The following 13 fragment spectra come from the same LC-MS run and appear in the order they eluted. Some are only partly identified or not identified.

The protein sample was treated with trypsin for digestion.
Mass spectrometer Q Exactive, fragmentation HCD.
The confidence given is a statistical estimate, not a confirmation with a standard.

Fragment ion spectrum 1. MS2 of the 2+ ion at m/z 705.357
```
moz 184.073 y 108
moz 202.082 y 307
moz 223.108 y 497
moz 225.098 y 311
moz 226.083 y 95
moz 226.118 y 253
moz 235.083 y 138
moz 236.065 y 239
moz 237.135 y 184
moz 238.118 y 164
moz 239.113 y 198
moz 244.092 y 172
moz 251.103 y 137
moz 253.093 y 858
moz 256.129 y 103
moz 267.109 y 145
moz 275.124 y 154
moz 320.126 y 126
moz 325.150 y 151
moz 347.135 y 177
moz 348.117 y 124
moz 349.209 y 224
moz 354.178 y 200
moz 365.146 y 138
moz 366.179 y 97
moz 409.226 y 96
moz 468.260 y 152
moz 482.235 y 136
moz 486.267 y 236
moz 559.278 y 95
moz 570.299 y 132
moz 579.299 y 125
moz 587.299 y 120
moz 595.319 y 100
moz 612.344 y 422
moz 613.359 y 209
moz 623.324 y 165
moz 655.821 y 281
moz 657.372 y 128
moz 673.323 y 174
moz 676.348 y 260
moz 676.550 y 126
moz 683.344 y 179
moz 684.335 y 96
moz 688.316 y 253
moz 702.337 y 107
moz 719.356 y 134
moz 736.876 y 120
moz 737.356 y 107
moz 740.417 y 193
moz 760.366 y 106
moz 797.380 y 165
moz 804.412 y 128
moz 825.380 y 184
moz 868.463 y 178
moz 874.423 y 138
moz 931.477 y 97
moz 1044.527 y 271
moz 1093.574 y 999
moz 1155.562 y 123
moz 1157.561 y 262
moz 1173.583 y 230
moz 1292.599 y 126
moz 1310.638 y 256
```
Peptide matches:
#1 VHEGLHNHHTTK | almost certain, 99%
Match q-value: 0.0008
Identified fragments: 655.82: y11^2, 1044.53: y9, 1310.64: y11, 486.27: y4, 1173.58: y10, 349.21: y3, 237.14: b2, 623.32: y5, 468.26: y4-18, 874.42: y7, 719.36: y6-18, 1292.60: y11-18, 1155.56: y10-18, 587.30: y10^2, 737.36: y6, 366.18: b3

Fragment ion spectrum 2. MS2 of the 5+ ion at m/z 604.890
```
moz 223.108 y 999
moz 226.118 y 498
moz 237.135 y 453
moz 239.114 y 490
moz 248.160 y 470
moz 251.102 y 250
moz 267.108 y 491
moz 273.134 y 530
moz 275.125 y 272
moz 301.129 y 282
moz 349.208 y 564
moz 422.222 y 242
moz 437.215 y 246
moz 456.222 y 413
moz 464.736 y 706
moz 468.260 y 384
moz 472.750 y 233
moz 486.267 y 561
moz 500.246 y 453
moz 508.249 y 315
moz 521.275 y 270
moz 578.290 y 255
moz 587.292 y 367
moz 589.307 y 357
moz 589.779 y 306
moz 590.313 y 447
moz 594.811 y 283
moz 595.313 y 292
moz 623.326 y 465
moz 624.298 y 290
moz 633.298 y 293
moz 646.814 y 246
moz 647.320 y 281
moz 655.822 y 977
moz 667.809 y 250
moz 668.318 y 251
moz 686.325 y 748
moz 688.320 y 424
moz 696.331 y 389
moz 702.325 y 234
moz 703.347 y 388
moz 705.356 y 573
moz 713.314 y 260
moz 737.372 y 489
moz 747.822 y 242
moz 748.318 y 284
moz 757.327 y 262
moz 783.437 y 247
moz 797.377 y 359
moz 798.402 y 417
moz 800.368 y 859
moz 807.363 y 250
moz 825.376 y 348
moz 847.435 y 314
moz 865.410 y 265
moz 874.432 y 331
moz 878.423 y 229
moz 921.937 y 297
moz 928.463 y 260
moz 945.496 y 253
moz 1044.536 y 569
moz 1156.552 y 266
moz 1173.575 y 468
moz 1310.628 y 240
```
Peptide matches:
#1 KNWVERN[Deamidated]SYSC[Carbamidomethyl]SVVHEGLHNHHTTK | more likely than not, 70%
#2 KN[Deamidated]WVERNSYSC[Carbamidomethyl]SVVHEGLHNHHTTK | less likely, 20%
The doubt is over which residue is modified.
Identified fragments (best match): 223.11: int SY-28, 655.82: y11^2, 464.74: b7^2, 705.36: y12^2, 1044.54: y9, 349.21: y3, 486.27: y4, 273.13: int NW-28, 226.12: b2-17, 267.11: int HE, 239.11: int HT, 737.37: y6, 248.16: y2, 1173.58: y10, 623.33: y5, 237.14: int VH, 500.25: int VERN[Deamidated], 798.40: y14^2, 456.22: b7-17^2, 468.26: y4-18, 587.29: y10^2, 874.43: y7, 508.25: b8^2, 589.78: b9^2, 921.94: y16^2, 633.30: b10^2, 624.30: b10-18^2, 748.32: b12-17^2, 301.13: int NW, 647.32: y11-18^2 M+1, 275.13: int HH, 1156.55: y10-17, 713.31: b11^2, 928.46: b7, 578.29: y10-18^2, 251.10: int SY, 646.81: y11-18^2, 437.22: int HEGL, 747.82: b12-18^2, 1310.63: y11, 878.42: y15^2

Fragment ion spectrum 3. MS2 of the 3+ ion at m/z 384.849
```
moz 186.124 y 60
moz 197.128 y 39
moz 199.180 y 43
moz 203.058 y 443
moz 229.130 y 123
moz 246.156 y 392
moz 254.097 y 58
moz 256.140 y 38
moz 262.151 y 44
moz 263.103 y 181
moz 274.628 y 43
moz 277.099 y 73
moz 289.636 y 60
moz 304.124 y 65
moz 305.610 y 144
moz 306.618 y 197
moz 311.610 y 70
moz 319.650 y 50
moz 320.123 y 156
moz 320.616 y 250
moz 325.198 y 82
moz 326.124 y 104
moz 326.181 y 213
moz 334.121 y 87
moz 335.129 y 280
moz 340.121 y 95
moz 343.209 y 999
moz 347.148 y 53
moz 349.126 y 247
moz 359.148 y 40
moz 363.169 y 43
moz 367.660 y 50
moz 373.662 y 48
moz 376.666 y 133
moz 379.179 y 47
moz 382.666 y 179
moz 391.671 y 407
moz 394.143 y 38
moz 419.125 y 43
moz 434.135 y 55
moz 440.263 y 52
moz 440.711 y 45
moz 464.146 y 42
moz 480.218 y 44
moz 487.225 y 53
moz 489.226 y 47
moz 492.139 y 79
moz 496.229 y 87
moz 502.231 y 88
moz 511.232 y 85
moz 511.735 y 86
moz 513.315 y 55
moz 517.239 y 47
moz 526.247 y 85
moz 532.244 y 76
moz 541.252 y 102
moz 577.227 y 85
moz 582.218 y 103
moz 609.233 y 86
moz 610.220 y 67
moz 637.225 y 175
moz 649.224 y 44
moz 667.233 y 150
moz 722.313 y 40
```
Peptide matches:
#1 ASNLESGIPAR plus a calcium ion in place of two protons (+37.947 Da), site not determined | highly likely, 90%
Identified fragments: 343.21: y3, 246.16: y2, 326.18: y3-17, 229.13: y2-17, 541.25: y10^2, 325.20: y3-18, 532.24: y10-18^2, 513.32: y5, 489.23: y9-17^2, 440.71: y8^2

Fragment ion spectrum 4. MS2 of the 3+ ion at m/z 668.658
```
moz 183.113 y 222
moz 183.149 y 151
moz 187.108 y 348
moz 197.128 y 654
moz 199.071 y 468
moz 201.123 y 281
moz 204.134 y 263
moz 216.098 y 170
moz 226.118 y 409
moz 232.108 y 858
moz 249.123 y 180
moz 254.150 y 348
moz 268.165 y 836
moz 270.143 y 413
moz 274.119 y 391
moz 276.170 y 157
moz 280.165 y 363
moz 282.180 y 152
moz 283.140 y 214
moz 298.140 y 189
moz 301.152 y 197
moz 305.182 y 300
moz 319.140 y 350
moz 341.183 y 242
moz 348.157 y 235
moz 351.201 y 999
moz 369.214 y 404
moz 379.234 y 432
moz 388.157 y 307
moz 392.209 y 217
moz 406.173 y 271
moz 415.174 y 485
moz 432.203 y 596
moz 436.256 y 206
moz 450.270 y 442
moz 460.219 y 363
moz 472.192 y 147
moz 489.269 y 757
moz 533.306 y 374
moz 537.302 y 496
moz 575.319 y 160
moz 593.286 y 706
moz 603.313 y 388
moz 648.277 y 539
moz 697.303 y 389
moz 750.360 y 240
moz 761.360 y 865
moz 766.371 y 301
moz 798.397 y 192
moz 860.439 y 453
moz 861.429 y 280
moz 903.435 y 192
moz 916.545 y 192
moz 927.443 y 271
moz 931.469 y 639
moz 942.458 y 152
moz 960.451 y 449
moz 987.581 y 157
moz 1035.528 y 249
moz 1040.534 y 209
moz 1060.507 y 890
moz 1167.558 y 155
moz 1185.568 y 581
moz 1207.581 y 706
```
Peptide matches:
#1 [Carbamidomethyl]-FNSVVTNPQGHYNPSTGK | more likely than not, 75%
Identified fragments: 489.27: y5, 593.29: y11^2, 1185.57: y11, 415.17: int HYN, 960.45: y9, 697.30: int PQGHYN, 603.31: y6, 319.14: b2, 187.11: y2-17, 388.16: b3-18, 766.37: y7, 305.18: y3, 406.17: b3, 204.13: y2, 750.36: y14^2, 392.21: y4, 283.14: int PQG, 301.15: int NSV, 903.44: y8, 1167.56: y11-18, 942.46: y9-18, 472.19: int GHYN

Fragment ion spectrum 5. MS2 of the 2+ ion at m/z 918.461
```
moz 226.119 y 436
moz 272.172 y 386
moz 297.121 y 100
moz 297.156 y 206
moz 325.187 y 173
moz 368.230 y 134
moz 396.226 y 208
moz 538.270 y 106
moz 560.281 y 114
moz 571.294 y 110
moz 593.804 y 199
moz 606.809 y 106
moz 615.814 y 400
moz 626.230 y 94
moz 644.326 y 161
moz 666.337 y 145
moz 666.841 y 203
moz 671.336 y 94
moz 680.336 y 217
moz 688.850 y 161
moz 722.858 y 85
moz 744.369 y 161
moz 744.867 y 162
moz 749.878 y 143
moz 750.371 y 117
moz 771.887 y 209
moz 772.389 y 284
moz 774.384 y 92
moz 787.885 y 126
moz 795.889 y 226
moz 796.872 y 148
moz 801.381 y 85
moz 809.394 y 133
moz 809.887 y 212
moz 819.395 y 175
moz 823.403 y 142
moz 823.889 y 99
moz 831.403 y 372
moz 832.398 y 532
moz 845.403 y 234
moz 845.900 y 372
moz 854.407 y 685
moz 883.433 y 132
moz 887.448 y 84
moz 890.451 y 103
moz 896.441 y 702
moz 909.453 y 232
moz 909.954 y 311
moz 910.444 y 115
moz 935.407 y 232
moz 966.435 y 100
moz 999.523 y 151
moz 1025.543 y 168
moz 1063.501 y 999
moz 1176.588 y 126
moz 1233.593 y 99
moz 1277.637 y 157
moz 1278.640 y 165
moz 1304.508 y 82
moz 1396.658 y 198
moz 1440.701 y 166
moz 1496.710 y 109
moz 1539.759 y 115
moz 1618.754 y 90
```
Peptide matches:
#1 APQVYTIPPPKEQMAK, carrying a potassium ion in place of a proton (+37.956 Da) at an undetermined site | highly likely, 90%
Identified fragments: 1063.50: y9, 845.90: b15^2 M+1, 909.95: precursor-17^2, 845.40: b15^2, 909.45: precursor-18^2, 680.34: b12^2, 809.89: b14^2, 396.23: b4, 297.16: b3, 325.19: int PQV, 1440.70: y12, 1278.64: y11 M+1, 744.87: b13^2 M+1, 744.37: b13^2, 1277.64: y11, 368.23: a4, 1176.59: y10, 1539.76: y13, 966.44: y8, 671.34: b12-18^2, 626.23: y5-18, 1618.75: b14, 801.38: b14-17^2

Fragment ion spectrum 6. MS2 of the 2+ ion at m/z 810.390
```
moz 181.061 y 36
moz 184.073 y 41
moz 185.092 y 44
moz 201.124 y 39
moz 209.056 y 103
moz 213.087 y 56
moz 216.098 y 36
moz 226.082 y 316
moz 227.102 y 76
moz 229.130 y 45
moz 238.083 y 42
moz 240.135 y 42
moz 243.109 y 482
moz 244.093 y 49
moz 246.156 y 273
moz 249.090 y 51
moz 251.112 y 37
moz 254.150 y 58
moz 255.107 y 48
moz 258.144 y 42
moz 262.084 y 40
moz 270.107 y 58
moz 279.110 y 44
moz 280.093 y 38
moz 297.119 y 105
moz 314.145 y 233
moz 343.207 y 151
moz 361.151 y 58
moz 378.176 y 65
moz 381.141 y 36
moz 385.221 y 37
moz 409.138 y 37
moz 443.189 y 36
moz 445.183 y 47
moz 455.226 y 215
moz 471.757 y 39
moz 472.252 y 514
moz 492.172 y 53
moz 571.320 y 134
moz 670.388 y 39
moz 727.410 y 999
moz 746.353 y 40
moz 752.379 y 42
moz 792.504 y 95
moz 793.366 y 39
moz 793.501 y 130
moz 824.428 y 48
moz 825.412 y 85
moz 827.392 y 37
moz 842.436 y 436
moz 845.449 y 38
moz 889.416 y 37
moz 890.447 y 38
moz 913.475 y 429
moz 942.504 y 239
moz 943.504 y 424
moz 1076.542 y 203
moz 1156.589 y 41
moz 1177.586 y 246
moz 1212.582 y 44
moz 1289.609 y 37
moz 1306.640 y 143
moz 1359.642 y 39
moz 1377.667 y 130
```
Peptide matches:
#1 NQAETYAN[Deamidated]GVVPEAR | almost certain, 99%
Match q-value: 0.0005
Identified fragments: 727.41: y7, 472.25: y4, 243.11: b2, 842.44: y8, 913.48: y9, 226.08: b2-17, 246.16: y2, 1177.59: y11, 314.15: b3, 455.23: y4-17, 1076.54: y10, 1306.64: y12, 571.32: y5, 1377.67: y13, 297.12: b3-17, 825.41: y8-17, 227.10: int PE, 244.09: int AN[Deamidated]G, 824.43: y8-18, 229.13: y2-17, 670.39: y6, 1359.64: y13-18, 1289.61: y12-17, 443.19: b4

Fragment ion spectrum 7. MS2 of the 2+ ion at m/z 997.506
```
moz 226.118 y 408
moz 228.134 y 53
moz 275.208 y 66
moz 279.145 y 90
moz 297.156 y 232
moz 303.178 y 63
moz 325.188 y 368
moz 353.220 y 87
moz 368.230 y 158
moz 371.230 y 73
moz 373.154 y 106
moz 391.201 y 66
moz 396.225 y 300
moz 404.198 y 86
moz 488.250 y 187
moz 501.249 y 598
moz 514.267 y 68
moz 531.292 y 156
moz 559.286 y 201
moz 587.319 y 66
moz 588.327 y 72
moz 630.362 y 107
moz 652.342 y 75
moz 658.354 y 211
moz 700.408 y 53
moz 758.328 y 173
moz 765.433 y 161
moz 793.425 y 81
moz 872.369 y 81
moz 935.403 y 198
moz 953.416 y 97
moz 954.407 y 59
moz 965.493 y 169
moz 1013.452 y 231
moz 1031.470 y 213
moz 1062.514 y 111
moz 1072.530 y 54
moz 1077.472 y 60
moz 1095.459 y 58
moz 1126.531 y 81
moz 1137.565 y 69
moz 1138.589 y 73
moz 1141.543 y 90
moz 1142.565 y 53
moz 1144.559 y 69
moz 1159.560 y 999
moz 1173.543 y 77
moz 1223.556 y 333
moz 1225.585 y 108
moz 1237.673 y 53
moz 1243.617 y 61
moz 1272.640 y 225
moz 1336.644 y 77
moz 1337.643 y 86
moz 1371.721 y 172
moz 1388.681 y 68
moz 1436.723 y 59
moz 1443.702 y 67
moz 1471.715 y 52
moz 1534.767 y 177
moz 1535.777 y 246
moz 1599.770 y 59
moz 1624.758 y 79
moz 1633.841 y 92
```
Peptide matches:
#1 APQVYVLPPPEEEM[Oxidation]TKK, carrying a sodium ion in place of a proton (+21.982 Da) at an undetermined site | highly likely, 85%
Identified fragments: 1159.56: y10-64, 1223.56: y10, 396.23: b4, 297.16: b3, 1272.64: y11-64, 658.35: b6, 559.29: b5, 1371.72: y12-64, 368.23: a4, 531.29: a5, 1062.51: y9-64, 630.36: a6, 1633.84: y14-64, 279.15: b3-18, 1337.64: y11 M+1, 1336.64: y11, 652.34: y5, 275.21: y2, 1471.72: b13

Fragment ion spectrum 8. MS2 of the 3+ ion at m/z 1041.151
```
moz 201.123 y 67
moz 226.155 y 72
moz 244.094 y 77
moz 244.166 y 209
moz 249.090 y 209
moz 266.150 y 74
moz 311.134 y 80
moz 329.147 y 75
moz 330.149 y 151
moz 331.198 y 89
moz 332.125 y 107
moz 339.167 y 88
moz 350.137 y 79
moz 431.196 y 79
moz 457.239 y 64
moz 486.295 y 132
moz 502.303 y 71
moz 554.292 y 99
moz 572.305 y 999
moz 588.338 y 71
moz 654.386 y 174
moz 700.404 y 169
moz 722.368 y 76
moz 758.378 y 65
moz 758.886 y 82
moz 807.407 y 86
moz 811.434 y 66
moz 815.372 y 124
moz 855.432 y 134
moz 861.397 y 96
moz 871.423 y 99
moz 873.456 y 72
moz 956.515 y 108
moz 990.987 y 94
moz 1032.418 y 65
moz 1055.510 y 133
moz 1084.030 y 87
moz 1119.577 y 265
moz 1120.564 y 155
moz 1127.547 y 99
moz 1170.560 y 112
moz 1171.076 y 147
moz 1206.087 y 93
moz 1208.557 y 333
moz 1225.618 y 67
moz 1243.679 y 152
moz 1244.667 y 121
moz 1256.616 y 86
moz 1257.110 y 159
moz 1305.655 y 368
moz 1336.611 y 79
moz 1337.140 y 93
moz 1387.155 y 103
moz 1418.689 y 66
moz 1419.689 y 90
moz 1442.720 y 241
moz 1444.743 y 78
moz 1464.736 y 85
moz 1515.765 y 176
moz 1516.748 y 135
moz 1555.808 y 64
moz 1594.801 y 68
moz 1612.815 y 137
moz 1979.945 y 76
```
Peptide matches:
#1 VTM[Oxidation]TC[Carbamidomethyl]TASSSVSSSYLHWYQQKPGSSPK with an M+1 precursor | almost certain, 99%
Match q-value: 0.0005
Identified fragments: 572.31: y6, 1305.66: y11, 1119.58: y10, 1442.72: y12, 249.09: int TM[Oxidation], 244.17: y2, 700.40: y7, 1257.11: y23^2 M+1, 330.15: b3-18, 1170.56: y21^2, 956.52: y9, 332.13: int TM[Oxidation]T-18, 1387.16: y25^2, 554.29: y6-18, 1206.09: y22^2, 331.20: y3, 1256.62: y23^2, 431.20: b4-18, 350.14: int TM[Oxidation]T, 1336.61: y24^2, 1979.95: y17, 329.15: int PGSS, 226.16: y2-18, 201.12: b2, 811.43: y8-17, 1555.81: y13, 457.24: y5-18

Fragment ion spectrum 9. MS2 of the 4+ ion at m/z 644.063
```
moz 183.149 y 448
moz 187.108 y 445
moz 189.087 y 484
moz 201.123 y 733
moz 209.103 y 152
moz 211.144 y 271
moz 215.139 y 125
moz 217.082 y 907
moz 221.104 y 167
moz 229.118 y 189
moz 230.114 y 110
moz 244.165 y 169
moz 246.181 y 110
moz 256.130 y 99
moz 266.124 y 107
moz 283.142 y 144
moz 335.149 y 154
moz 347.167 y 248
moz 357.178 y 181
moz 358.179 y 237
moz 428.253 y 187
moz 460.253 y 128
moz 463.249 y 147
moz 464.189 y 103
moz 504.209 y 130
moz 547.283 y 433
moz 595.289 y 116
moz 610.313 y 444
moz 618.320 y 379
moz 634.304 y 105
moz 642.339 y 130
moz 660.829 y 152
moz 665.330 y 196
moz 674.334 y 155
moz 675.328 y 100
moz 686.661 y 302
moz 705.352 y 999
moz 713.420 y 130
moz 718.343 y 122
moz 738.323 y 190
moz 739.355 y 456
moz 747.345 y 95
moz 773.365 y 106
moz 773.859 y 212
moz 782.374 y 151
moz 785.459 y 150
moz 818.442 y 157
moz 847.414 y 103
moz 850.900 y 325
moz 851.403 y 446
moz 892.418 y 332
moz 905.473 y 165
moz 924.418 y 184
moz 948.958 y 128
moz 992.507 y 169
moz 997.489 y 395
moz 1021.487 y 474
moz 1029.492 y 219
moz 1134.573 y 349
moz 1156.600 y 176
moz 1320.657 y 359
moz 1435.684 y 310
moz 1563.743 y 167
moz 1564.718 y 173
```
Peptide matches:
#1 SVSELPIM[Oxidation]HQDWLN[Ammonia-loss]GKEFKC[Carbamidomethyl]R | more likely than not, 70%
Identified fragments: 1021.49: y8, 739.36: y5, 851.40: y13^2 M+1, 187.11: b2, 610.31: y4, 997.49: y16-64^2, 1320.66: y10, 1134.57: y9, 892.42: y14-64^2, 850.90: y13^2, 1435.68: y11, 686.66: y16^3, 358.18: int PIM[Oxidation], 1029.49: y16^2, 773.86: y12-17^2, 738.32: int PIM[Oxidation]HQD, 924.42: y14^2, 1563.74: y12, 335.15: y2, 660.83: y10^2, 782.37: y12^2, 463.25: y3, 283.14: int N[Ammonia-loss]GK, 718.34: y11^2, 773.37: y12-18^2, 256.13: b3-18

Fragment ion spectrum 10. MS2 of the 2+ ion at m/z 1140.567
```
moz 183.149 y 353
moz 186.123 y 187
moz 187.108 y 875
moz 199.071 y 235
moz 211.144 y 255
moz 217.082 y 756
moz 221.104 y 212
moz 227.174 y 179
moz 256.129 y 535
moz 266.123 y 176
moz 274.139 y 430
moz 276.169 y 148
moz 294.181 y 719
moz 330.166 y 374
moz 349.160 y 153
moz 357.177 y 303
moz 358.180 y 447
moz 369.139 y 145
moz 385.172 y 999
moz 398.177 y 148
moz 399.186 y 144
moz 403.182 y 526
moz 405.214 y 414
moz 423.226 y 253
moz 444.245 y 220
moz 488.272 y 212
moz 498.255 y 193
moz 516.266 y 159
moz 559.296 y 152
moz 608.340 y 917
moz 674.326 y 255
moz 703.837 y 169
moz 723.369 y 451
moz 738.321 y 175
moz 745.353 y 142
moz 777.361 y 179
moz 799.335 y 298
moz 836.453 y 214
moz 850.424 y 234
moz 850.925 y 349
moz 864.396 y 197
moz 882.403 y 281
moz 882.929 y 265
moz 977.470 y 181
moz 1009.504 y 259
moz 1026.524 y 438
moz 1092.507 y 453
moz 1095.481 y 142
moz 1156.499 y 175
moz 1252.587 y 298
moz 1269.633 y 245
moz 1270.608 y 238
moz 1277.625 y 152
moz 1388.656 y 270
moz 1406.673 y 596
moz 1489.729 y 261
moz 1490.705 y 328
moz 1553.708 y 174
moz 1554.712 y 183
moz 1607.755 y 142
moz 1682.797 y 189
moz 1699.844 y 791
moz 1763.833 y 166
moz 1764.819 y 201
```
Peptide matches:
#1 SVSELPIMHQDWLNGKEFK plus a sodium ion in place of a proton (+21.982 Da), site not determined | about even, 40%
Identified fragments: 385.17: b4-18, 608.34: y5, 187.11: b2, 294.18: y2, 256.13: b3-18, 403.18: b4, 274.14: b3, 405.21: y3-18, 330.17: int SEL, 882.93: y14^2, 423.23: y3, 488.27: a5, 498.26: b5-18, 1554.71: y12, 516.27: b5, 276.17: y2-18

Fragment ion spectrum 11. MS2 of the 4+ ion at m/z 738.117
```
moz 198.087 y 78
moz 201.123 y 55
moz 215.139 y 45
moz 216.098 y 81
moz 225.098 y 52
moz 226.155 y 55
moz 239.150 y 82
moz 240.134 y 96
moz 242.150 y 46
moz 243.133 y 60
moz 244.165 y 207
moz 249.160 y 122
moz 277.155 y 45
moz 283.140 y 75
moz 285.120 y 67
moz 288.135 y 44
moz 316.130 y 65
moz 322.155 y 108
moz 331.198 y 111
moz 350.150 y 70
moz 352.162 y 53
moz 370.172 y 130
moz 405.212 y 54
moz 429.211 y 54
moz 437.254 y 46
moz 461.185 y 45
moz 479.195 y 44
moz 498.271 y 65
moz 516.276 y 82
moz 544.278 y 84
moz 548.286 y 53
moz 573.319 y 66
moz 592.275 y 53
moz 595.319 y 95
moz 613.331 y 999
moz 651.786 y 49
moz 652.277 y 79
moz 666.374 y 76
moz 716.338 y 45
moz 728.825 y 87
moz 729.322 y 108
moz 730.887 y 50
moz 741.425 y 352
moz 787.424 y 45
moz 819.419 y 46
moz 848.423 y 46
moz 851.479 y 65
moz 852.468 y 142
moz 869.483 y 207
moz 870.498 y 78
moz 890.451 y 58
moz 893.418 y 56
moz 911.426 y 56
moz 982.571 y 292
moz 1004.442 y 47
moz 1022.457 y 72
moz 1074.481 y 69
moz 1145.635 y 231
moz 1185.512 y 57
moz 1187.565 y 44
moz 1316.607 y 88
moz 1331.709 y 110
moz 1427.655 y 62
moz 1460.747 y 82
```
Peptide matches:
#1 SSQSIVHSN[Deamidated]GNTYLEWYLQKPGQSPK | more likely than not, 65%
#2 SSQSIVHSNGN[Deamidated]TYLEWYLQKPGQSPK | less likely, 15%
The doubt is over which residue is modified.
Identified fragments (best match): 613.33: y6, 741.43: y7, 982.57: y9, 1145.64: y10, 869.48: y8, 244.17: y2, 852.47: y8-17, 370.17: int PGQS, 249.16: int YL-28, 331.20: y3, 1331.71: y11, 322.16: int WY-28, 595.32: y6-18, 516.28: y5, 1460.75: y12, 216.10: int SQ, 198.09: int SQ-18, 283.14: int PGQ, 350.15: int WY, 285.12: b3-18, 573.32: y10^2, 316.13: int EW, 498.27: y5-18, 851.48: y8-18, 243.13: int LE, 201.12: int SI, 226.16: y2-18, 405.21: int YLQ, 429.21: int LEW, 592.28: int YLEW, 225.10: int HS, 730.89: y12^2, 437.25: int SIVH, 242.15: int LQ, 787.42: y13^2, 461.19: int EWY-18, 215.14: int LE-28, 277.16: int YL, 288.14: int EW-28, 479.20: int EWY

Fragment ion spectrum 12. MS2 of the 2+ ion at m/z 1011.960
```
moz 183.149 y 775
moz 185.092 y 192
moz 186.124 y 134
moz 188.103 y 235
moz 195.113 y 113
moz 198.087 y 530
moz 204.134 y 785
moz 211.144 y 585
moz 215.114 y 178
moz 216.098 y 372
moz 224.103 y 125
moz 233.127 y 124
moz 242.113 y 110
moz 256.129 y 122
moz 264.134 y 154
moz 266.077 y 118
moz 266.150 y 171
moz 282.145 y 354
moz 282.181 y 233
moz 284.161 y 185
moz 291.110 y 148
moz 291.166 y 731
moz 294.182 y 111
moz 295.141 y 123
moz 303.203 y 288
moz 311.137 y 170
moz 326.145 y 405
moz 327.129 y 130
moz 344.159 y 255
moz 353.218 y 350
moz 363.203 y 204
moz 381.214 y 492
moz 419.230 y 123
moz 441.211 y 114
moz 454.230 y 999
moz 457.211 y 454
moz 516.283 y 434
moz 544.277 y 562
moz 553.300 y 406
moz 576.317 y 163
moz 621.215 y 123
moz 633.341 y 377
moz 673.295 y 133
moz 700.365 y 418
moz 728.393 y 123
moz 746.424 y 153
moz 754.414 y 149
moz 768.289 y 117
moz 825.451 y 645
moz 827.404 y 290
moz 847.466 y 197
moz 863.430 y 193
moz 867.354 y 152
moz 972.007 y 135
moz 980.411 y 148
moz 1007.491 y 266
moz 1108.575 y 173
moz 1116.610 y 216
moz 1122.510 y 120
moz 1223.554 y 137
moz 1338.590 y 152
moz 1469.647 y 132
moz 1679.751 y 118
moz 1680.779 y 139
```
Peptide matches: none found

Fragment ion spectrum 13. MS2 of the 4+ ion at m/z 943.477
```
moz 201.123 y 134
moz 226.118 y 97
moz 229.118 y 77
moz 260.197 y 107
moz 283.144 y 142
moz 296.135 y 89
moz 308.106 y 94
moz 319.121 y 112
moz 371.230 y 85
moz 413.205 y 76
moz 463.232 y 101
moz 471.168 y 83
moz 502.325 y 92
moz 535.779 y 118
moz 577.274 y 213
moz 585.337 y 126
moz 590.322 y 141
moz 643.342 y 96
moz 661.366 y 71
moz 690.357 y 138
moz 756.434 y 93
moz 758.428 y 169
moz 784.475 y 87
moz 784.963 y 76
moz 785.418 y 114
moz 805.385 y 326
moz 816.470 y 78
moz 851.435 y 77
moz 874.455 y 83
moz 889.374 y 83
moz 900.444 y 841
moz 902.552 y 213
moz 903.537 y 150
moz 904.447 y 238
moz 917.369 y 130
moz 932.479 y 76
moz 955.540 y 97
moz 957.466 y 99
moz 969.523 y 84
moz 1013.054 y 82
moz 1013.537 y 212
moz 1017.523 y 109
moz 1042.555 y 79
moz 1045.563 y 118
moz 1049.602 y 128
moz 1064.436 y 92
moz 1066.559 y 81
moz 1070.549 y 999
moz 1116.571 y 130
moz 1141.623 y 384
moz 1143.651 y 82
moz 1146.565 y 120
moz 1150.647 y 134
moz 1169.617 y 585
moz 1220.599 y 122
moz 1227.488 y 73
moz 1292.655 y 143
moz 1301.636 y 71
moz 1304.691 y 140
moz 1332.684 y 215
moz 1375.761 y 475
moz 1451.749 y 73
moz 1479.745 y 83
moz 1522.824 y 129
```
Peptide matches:
#1 ISRVEAEDLGVYYC[Carbamidomethyl]FQGSHFPYTFGGGTKLEIK with an M+2 precursor | highly likely, 85%
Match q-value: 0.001
Identified fragments: 1070.55: b10, 900.44: b8, 1169.62: b11, 1141.62: a11, 1332.68: b12, 1013.54: b9, 1304.69: a12, 1150.65: y11, 201.12: b2, 1049.60: y10, 585.34: b5, 535.78: b10^2, 785.42: b7, 260.20: y2, 502.33: y4, 371.23: y3-18, 471.17: int YC[Carbamidomethyl]F, 1042.56: a10